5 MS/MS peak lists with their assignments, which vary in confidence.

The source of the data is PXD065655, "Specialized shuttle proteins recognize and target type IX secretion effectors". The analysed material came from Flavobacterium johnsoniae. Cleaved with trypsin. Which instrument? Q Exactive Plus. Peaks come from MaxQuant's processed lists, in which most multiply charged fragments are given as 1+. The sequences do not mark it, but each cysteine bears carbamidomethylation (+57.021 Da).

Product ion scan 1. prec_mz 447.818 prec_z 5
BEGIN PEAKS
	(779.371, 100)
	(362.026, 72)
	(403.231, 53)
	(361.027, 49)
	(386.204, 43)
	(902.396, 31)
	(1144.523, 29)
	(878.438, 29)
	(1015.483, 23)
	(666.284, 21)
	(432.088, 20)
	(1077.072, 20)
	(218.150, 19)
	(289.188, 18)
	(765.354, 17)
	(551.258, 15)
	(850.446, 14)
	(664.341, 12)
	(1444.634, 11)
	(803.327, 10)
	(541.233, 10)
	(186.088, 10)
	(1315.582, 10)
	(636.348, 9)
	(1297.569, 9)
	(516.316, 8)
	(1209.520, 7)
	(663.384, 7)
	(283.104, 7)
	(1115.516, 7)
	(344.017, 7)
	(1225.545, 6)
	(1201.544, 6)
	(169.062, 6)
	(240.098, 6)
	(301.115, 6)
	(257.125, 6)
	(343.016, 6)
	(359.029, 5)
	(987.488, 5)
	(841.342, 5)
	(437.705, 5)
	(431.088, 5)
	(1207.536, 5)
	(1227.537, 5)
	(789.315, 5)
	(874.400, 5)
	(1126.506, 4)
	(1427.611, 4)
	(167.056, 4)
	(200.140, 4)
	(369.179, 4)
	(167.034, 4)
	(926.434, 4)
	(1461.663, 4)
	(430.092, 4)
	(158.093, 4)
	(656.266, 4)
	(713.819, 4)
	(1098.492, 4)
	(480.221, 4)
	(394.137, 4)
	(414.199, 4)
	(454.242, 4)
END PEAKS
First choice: LGEHNIDVLEGNEQFINAAK, carrying an aluminium ion in place of three protons (+23.958 Da) at an undetermined site
Confidence: 0.90
Observed mass: 2234.054 Da
Peak identities:
779.371: b7
403.231: y4
386.204: y4-NH3
1144.523: b10
878.438: b8
218.150: y2
289.188: y3
551.258: b5
850.446: a8
664.341: b6
1444.634: b13
186.088: internal-NA
1315.582: b12
636.348: a6
1297.569: b12-H2O
516.316: y5
663.384: y6
283.104: internal-GNE-H2O
1201.544: b11
301.115: internal-GNE
257.125: internal-NAA
1126.506: b10-H2O
1427.611: b13-NH3
200.140: y2-H2O
158.093: internal-NA-CO
713.819: b13-H2O++
480.221: internal-HNID

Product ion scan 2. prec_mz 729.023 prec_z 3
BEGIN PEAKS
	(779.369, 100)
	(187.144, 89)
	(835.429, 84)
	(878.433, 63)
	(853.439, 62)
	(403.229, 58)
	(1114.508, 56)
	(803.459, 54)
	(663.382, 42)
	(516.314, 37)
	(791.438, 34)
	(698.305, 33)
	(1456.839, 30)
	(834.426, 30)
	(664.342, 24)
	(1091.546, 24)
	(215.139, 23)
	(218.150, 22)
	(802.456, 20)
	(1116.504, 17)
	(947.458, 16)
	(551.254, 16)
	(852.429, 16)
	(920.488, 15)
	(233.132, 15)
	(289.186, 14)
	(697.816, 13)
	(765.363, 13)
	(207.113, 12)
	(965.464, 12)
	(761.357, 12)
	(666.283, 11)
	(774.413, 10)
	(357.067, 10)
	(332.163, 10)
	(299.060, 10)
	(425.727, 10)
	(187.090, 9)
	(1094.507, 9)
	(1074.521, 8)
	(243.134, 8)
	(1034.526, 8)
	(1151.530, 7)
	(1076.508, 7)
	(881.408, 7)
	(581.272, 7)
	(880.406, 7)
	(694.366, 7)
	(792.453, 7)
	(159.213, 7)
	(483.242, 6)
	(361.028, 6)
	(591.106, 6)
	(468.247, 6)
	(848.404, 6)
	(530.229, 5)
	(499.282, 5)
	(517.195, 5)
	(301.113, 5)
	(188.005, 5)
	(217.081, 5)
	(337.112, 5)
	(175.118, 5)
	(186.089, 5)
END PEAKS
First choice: LGEHNIDVSEGNEQFINAAK
Confidence: 0.75
Observed mass: 2184.047 Da
Peak identities:
779.369: b7
878.433: b8
403.229: y4
663.382: y6
516.314: y5
791.438: y7
664.342: b6
1091.546: y10
218.150: y2
947.458: b9-H2O
551.254: b5
920.488: y8
289.186: y3
697.816: b13++
965.464: b9
761.357: y14++
774.413: y7-NH3
1094.507: b10
1074.521: y10-NH3
1034.526: y9
1151.530: b11
1076.508: b10-H2O
483.242: b9++
499.282: y5-NH3
301.113: internal-EGN
217.081: internal-SE
186.089: internal-NA

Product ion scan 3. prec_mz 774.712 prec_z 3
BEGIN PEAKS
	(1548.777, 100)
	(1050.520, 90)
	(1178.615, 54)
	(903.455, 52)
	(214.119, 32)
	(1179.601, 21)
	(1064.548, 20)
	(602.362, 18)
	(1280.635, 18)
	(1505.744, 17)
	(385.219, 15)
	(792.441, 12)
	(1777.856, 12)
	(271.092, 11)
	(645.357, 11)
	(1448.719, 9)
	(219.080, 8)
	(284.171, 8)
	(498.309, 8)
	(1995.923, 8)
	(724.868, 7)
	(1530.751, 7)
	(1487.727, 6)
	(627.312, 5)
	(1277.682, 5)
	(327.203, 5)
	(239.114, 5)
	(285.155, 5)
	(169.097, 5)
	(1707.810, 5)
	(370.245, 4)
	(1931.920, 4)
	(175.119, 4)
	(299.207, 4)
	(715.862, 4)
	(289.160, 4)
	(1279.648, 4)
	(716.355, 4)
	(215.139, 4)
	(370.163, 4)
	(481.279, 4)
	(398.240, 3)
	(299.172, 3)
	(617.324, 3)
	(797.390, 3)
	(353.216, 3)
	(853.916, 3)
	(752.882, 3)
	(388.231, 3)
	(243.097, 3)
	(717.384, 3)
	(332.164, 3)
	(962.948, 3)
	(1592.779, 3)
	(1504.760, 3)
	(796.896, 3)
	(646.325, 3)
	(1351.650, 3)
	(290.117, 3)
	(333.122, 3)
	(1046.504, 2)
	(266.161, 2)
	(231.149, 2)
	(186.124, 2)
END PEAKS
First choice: GGVLAM[+15.9949]ANSGPATN[+0.9840]GSQFFITHK
Confidence: 0.99
Mods: oxidation on M6 and deamidation on N14
Chemical formula: C101H156N28O33S
Monoisotopic mass: 2321.1110 Da
Observed mass: 2321.114 Da
Order not fixed by the main ion series: G1-V3, G15-Q17, H22-K23
Peak identities:
903.455: y7-NH3
214.119: b3
1179.601: y10
1064.548: y9
1280.635: y11
1505.744: y14
385.219: y3
792.441: y6
1777.856: y17
1448.719: y13
219.080: internal-AM[+15.9949]
284.171: y2
498.309: y4
1995.923: y19
724.868: y13++
1487.727: y14-H2O
327.203: b4
239.114: internal-TH
169.097: internal-PA
370.245: a5
1931.920: y19-CH4SO
299.207: a4
715.862: y13-H2O++
716.355: y13-NH3++
215.139: internal-IT
481.279: y4-NH3
398.240: b5
797.390: y15++ isotope
853.916: y16++
332.164: internal-LAM[+15.9949]
962.948: y18++
1592.779: y15
796.896: y15++
1351.650: y12
290.117: internal-AM[+15.9949]A
333.122: internal-M[+15.9949]AN
1046.504: y20-NH3++
266.161: y2-H2O
186.124: a3

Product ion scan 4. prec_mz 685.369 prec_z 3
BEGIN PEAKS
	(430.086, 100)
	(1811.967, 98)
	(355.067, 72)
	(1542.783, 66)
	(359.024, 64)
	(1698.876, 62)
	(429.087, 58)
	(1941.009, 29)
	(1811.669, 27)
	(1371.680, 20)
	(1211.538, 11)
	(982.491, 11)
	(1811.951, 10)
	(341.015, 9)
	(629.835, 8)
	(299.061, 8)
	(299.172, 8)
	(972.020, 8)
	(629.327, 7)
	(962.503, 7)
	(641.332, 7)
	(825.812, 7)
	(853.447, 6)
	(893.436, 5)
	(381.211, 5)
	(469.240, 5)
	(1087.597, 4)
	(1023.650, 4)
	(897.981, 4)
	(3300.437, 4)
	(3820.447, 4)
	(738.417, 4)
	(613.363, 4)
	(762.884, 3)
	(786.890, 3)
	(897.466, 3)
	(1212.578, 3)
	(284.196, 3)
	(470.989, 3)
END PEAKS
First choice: IELK[+27.9949]GIDFKEDGNILGHK
Confidence: 0.25
Other contenders: [+27.9949]-IELKGIDFKEDGNILGHK [0.15]
The peaks do not settle the modification site.
Observed mass: 2053.085 Da
Peak identities (first sequence):
1811.967: y16
1542.783: y14
1698.876: y15
1941.009: y17
982.491: y9
629.327: y11++
962.503: y17-NH3++
853.447: y8
897.981: y16-NH3++
738.417: y7
762.884: y14-H2O++
897.466: y16-H2O++
284.196: internal-ILG

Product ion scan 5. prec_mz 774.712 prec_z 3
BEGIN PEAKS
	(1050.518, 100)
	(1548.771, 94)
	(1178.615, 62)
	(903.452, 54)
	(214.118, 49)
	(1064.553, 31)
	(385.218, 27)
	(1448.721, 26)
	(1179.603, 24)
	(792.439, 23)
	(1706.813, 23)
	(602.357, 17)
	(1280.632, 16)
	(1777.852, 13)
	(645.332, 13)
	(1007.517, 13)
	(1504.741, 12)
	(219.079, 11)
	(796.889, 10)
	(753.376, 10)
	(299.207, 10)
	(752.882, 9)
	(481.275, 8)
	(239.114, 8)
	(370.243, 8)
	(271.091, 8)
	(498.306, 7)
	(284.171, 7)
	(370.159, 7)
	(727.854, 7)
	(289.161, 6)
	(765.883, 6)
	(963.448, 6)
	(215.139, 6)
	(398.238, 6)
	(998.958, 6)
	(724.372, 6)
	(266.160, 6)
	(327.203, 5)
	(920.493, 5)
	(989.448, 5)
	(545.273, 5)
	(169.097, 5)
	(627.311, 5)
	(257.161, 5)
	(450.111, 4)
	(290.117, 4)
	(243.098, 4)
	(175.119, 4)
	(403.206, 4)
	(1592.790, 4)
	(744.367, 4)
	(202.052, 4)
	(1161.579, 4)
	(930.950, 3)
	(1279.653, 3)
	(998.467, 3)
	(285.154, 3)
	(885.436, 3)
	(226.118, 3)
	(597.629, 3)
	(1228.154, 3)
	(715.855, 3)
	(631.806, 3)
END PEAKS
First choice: GGVLAM[+15.9949]ANSGPATN[+0.9840]GSQFFITHK
Confidence: 0.95
Mods: oxidation on M6 and deamidation on N14
Chemical formula: C101H156N28O33S
Monoisotopic mass: 2321.1110 Da
Observed mass: 2321.114 Da
Order not fixed by the main ion series: G1-V3, P11-A12, T13-N14, H22-K23
Peak identities:
214.118: b3
1064.553: y9
385.218: y3
1448.721: y13
792.439: y6
1706.813: y16
1280.632: y11
1777.852: y17
1007.517: y8
796.889: y15++
753.376: y14++
299.207: a4
481.275: y4-NH3
370.243: a5
498.306: y4
284.171: y2
398.238: b5
266.160: y2-H2O
327.203: b4
920.493: y7
989.448: y19-H2O++
545.273: b6
290.117: internal-AM[+15.9949]A
1592.790: y15
744.367: y14-H2O++
1161.579: y10-H2O
998.467: y19++
226.118: internal-GPA
715.855: y13-H2O++
631.806: y11-H2O++